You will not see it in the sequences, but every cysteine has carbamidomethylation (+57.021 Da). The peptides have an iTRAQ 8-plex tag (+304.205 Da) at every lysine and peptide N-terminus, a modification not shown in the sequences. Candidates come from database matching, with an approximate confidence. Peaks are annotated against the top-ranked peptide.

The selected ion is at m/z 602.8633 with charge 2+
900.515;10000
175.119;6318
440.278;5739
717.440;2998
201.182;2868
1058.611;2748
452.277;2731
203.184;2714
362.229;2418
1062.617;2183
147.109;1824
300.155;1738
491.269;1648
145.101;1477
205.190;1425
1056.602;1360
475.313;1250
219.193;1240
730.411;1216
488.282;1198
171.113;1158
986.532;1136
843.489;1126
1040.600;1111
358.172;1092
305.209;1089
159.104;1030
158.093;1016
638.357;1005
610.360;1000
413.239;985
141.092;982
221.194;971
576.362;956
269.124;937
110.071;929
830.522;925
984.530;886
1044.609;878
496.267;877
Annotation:
- y1 +R, 175.12
- y4 +LAE, 488.28
- y6 +EI, 730.41
- y7 +L, 843.49
- b1 +G, 362.23
- b2 +L, 475.31
- b4 +EI, 717.44
- b5 +L, 830.52
- y1-NH3, 158.09
- y3-NH3, 358.17
- y7-H2O++, 413.24
- a3, 576.36
- cleaved tag, 305.21
Matches:
#1 GLEILAER (confident)
Modifications: only the fixed ones
Calculated mass: 1203.7130 Da
Mass error: -0.8 ppm
Intensity explained: 30%
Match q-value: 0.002
Observed mass: 1203.712 Da

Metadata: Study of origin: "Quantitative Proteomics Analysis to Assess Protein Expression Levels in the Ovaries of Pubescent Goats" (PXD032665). Organism(s): Capra hircus. Experimental condition: strain: Anhui white goat; material: ovary; itraq mix: prepubertal and pubertal ovaries. Proteins were digested with trypsin. The instrument was Q Exactive HF.